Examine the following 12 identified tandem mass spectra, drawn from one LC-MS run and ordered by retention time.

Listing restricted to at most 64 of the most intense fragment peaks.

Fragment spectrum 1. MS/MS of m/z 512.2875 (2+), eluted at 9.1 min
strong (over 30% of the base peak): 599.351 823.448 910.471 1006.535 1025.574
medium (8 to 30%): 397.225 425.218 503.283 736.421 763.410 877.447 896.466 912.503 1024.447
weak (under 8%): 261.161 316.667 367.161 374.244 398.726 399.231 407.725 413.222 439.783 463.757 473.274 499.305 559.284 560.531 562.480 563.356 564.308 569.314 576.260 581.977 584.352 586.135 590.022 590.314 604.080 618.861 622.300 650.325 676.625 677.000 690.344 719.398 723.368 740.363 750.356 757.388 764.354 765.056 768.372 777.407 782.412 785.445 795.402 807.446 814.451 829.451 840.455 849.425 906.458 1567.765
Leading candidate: ISSHPQINK [secure, 99%]
Theoretical neutral mass: 1022.5509 Da | Explained intensity: 36% | Bonds covered: 7 of 8 | Observed mass: 1022.560 Da
Identified fragments:
m/z 910.471: y8
m/z 599.351: y5
m/z 823.448: y7
m/z 877.447: b8
m/z 425.218: b4
m/z 397.225: a4
m/z 763.410: b7
m/z 736.421: y6
m/z 503.283: precursor-H2O++
m/z 261.161: y2
m/z 374.244: y3
m/z 719.398: y6-NH3
m/z 650.325: b6
m/z 316.667: b6-H2O++

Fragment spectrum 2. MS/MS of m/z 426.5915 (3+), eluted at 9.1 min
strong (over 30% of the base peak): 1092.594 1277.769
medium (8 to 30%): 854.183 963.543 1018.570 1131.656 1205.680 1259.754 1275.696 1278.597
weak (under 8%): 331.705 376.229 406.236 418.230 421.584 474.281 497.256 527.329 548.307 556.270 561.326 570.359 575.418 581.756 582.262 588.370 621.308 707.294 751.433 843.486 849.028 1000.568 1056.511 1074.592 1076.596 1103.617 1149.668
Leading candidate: RLKEYEKALK [probable, 90%]
Theoretical neutral mass: 1276.7503 Da | Explained intensity: 36% | Bonds covered: 5 of 9 | Observed mass: 1276.753 Da
Identified fragments:
m/z 1277.769: precursor
m/z 1018.570: b8
m/z 1131.656: b9
m/z 527.329: b4
m/z 1000.568: b8-H2O
m/z 751.433: y6
m/z 588.370: y5
m/z 561.326: y9++
m/z 376.229: y6++
m/z 570.359: y5-H2O

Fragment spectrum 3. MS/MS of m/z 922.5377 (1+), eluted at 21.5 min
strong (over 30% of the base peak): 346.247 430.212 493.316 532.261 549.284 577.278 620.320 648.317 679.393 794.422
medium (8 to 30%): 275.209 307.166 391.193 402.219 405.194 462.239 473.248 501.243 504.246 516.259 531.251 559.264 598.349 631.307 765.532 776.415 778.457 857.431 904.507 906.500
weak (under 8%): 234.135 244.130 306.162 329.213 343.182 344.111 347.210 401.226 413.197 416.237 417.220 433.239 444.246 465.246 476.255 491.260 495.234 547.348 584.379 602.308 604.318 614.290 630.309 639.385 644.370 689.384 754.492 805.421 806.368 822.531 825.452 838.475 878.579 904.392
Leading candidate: SGVWFAKK [probable, 90%]
Theoretical neutral mass: 921.5072 Da | Explained intensity: 62% | Bonds covered: 6 of 7 | Observed mass: 921.530 Da
Identified fragments:
m/z 577.278: b5
m/z 648.317: b6
m/z 430.212: b4
m/z 493.316: y4
m/z 679.393: y5
m/z 620.320: a6
m/z 346.247: y3
m/z 549.284: a5
m/z 402.219: a4
m/z 904.507: precursor-H2O
m/z 275.209: y2
m/z 405.194: internal-WFA
m/z 559.264: b5-H2O
m/z 778.457: y6
m/z 776.415: b7
m/z 630.309: b6-H2O
m/z 343.182: internal-GVW
m/z 347.210: internal-FAK
m/z 244.130: b3

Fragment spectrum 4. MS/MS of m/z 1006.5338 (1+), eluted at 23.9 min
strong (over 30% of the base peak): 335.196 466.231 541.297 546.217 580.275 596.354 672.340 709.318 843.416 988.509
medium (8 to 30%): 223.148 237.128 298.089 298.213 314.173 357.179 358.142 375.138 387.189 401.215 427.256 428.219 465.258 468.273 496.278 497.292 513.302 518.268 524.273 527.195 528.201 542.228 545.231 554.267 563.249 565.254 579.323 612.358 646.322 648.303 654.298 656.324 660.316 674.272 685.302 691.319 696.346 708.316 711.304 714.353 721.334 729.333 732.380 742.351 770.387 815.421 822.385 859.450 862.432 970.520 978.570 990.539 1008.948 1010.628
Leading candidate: AIIENMSTK [secure, 99%]
Theoretical neutral mass: 1005.5165 Da | Explained intensity: 44% | Bonds covered: 4 of 8 | Observed mass: 1005.527 Da
Identified fragments:
m/z 709.318: y6
m/z 580.275: y5
m/z 672.340: b6
m/z 541.297: b5
m/z 466.231: y4
m/z 335.196: y3
m/z 988.509: precursor-H2O
m/z 427.256: b4
m/z 563.249: y5-NH3
m/z 357.179: internal-IEN
m/z 691.319: y6-H2O
m/z 524.273: b5-NH3
m/z 375.138: internal-ENM
m/z 513.302: a5
m/z 742.351: b7-NH3
m/z 298.213: b3

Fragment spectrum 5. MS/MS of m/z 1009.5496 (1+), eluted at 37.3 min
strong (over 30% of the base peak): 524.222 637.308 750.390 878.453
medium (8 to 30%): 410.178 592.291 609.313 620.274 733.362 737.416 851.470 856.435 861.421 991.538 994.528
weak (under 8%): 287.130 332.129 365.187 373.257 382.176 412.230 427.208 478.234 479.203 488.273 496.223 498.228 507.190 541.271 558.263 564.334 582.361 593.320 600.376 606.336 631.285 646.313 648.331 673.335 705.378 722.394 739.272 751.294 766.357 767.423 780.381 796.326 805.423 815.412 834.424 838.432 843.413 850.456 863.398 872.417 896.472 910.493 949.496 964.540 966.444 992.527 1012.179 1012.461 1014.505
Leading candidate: SANHNILQI [secure, 99%]
Theoretical neutral mass: 1008.5352 Da | Explained intensity: 71% | Bonds covered: 7 of 8 | Observed mass: 1008.542 Da
Identified fragments:
m/z 637.308: b6
m/z 750.390: b7
m/z 878.453: b8
m/z 524.222: b5
m/z 410.178: b4
m/z 991.538: precursor-H2O
m/z 609.313: a6
m/z 733.362: b7-NH3
m/z 737.416: y6
m/z 861.421: b8-NH3
m/z 851.470: y7
m/z 620.274: b6-NH3
m/z 507.190: b5-NH3
m/z 496.223: a5
m/z 850.456: a8
m/z 600.376: y5
m/z 992.527: precursor-NH3
m/z 722.394: a7

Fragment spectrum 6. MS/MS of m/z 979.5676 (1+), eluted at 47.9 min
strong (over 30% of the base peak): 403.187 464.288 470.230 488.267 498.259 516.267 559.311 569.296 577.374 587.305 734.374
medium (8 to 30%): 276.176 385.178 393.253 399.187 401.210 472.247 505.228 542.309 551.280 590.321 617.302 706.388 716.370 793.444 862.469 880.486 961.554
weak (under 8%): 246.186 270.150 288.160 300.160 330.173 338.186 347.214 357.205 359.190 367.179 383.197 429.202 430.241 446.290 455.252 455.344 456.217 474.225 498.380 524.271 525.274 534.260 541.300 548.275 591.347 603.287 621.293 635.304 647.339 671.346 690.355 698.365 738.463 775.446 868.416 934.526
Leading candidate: SVTDLAFKV [secure, 99%]
Theoretical neutral mass: 978.5386 Da | Explained intensity: 72% | Bonds covered: 7 of 8 | Observed mass: 978.560 Da
Identified fragments:
m/z 587.305: b6
m/z 569.296: b6-H2O
m/z 516.267: b5
m/z 734.374: b7
m/z 498.259: b5-H2O
m/z 403.187: b4
m/z 464.288: y4
m/z 488.267: a5
m/z 577.374: y5
m/z 559.311: a6
m/z 393.253: y3
m/z 793.444: y7
m/z 716.370: b7-H2O
m/z 401.210: internal-TDLA
m/z 276.176: internal-FK
m/z 862.469: b8
m/z 385.178: b4-H2O
m/z 706.388: a7
m/z 961.554: precursor-H2O
m/z 775.446: y7-H2O
m/z 246.186: y2
m/z 288.160: b3
m/z 300.160: internal-DLA
m/z 347.214: internal-AFK

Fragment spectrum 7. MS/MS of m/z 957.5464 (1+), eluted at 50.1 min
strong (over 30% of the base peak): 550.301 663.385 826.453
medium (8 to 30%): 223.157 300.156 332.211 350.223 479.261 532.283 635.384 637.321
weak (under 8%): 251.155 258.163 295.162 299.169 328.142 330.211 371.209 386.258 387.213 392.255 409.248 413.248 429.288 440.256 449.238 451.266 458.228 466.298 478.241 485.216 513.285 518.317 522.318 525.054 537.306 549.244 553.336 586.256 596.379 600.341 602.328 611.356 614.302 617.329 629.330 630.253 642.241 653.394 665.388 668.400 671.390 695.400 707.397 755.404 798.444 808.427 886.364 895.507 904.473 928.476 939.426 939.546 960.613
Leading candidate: HLVEALYL [secure, 99%]
Theoretical neutral mass: 956.5331 Da | Explained intensity: 62% | Bonds covered: 6 of 7 | Observed mass: 956.539 Da
Identified fragments:
m/z 663.385: b6
m/z 550.301: b5
m/z 826.453: b7
m/z 479.261: b4
m/z 635.384: a6
m/z 350.223: b3
m/z 532.283: b5-H2O
m/z 223.157: a2
m/z 300.156: internal-VEA
m/z 798.444: a7
m/z 451.266: a4
m/z 251.155: b2
m/z 707.397: y6
m/z 413.248: internal-LVEA
m/z 939.546: precursor-H2O
m/z 808.427: b7-H2O
m/z 295.162: y2

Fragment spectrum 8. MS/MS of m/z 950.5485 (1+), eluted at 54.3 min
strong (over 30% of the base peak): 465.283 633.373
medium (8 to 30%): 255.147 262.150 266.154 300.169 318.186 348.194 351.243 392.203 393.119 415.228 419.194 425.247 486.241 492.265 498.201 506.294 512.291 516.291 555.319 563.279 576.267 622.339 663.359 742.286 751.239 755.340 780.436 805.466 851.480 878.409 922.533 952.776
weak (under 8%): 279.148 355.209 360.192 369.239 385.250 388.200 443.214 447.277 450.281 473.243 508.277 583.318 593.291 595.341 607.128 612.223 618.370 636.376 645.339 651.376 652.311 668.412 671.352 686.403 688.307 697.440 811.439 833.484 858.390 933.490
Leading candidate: GLFPAPIHV [secure, 99%]
Theoretical neutral mass: 949.5385 Da | Explained intensity: 39% | Bonds covered: 7 of 8 | Observed mass: 949.541 Da
Identified fragments:
m/z 633.373: y6
m/z 465.283: y4
m/z 415.228: b4
m/z 805.466: a8
m/z 516.291: internal-PAPIH
m/z 780.436: y7
m/z 255.147: y2
m/z 318.186: b3
m/z 266.154: internal-PAP
m/z 447.277: y4-H2O
m/z 933.490: precursor-NH3
m/z 833.484: b8
m/z 583.318: b6

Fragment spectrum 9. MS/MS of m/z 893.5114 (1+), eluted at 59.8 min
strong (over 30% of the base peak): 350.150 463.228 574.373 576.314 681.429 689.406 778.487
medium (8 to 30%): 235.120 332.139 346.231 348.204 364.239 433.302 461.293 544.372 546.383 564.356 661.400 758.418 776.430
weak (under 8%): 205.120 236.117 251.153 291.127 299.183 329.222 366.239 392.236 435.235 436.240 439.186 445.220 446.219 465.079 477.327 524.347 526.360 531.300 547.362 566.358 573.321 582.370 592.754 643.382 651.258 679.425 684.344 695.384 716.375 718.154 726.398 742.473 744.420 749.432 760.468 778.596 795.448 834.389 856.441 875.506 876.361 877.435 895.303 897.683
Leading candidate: DPHLLLSV [secure, 99%]
Theoretical neutral mass: 892.5018 Da | Explained intensity: 74% | Bonds covered: 7 of 7 | Observed mass: 892.504 Da
Identified fragments:
m/z 778.487: y7
m/z 576.314: b5
m/z 463.228: b4
m/z 574.373: internal-PHLLL
m/z 689.406: b6
m/z 681.429: y6
m/z 350.150: b3
m/z 661.400: a6
m/z 758.418: b7-H2O
m/z 364.239: internal-HLL
m/z 348.204: internal-PHL
m/z 544.372: y5
m/z 461.293: internal-PHLL
m/z 776.430: b7
m/z 235.120: internal-PH
m/z 477.327: internal-HLLL
m/z 875.506: precursor-H2O
m/z 760.468: y7-H2O
m/z 251.153: internal-HL
m/z 435.235: a4
m/z 445.220: b4-H2O
m/z 526.360: y5-H2O
m/z 205.120: y2

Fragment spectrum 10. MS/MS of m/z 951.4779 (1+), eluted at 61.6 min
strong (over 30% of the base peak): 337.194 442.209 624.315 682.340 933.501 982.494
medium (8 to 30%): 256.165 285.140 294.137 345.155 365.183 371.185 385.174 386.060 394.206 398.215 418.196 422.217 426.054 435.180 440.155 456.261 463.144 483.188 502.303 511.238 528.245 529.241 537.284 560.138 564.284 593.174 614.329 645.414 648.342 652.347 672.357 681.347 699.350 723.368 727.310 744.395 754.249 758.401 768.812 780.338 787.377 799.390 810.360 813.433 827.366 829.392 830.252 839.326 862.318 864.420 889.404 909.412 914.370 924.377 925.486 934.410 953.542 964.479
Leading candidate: SPWASLGSF [secure, 99%]
Theoretical neutral mass: 950.4498 Da | Explained intensity: 19% | Bonds covered: 4 of 8 | Observed mass: 950.471 Da
Identified fragments:
m/z 624.315: b6-H2O
m/z 442.209: b4
m/z 511.238: b5-H2O
m/z 934.410: precursor-NH3
m/z 699.350: b7
m/z 681.347: b7-H2O
m/z 529.241: b5
m/z 864.420: y8

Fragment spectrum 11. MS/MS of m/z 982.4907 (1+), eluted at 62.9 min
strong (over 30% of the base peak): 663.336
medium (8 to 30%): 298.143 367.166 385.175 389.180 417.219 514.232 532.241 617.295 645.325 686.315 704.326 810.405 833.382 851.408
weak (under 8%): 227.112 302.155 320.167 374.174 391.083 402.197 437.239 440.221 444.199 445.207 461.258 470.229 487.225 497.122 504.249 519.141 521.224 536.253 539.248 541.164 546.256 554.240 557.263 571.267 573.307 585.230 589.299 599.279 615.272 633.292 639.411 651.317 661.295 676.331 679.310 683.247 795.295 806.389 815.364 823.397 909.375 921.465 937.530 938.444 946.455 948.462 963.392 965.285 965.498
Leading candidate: TAFPEASFL [secure, 99%]
Theoretical neutral mass: 981.4807 Da | Explained intensity: 66% | Bonds covered: 6 of 8 | Observed mass: 981.483 Da
Identified fragments:
m/z 663.336: y6
m/z 704.326: b7
m/z 810.405: y7
m/z 617.295: b6
m/z 532.241: internal-PEASF
m/z 385.175: internal-PEAS
m/z 645.325: y6-H2O
m/z 686.315: b7-H2O
m/z 833.382: b8-H2O
m/z 298.143: internal-PEA
m/z 417.219: b4
m/z 546.256: b5
m/z 599.279: b6-H2O
m/z 676.331: a7
m/z 589.299: a6
m/z 445.207: internal-AFPE
m/z 374.174: internal-FPE
m/z 437.239: y4

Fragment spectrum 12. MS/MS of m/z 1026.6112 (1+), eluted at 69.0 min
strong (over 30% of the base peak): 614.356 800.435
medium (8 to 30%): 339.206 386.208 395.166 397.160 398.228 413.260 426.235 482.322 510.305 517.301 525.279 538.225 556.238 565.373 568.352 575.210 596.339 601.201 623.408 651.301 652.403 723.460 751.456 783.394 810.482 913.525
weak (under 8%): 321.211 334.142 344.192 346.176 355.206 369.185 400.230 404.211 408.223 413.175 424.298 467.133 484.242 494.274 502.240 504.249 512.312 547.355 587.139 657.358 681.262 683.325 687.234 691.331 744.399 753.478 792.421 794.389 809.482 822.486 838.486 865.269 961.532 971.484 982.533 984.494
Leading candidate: ILWPIQSGI [secure, 99%]
Theoretical neutral mass: 1025.5910 Da | Explained intensity: 48% | Bonds covered: 7 of 8 | Observed mass: 1025.604 Da
Identified fragments:
m/z 614.356: y6
m/z 800.435: y7
m/z 510.305: b4
m/z 339.206: internal-PIQ
m/z 596.339: y6-H2O
m/z 723.460: a6
m/z 783.394: y7-NH3
m/z 426.235: internal-PIQS
m/z 751.456: b6
m/z 810.482: a7
m/z 517.301: y5
m/z 525.279: internal-WPIQ
m/z 413.260: b3
m/z 623.408: b5
m/z 913.525: y8
m/z 386.208: y4-H2O
m/z 482.322: a4
m/z 838.486: b7
m/z 404.211: y4

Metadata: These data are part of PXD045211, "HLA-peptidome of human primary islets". The sample was sourced from Homo sapiens. Recorded for this sample: material: pancreatic islets; clinical group: non-diabetic donor; treatment: none (untreated); extract: HLA class I-bound peptides (W6/32 immunoprecipitation). The experiment did not involve protease digestion of the sample. What were the spectra measured on? timsTOF SCP.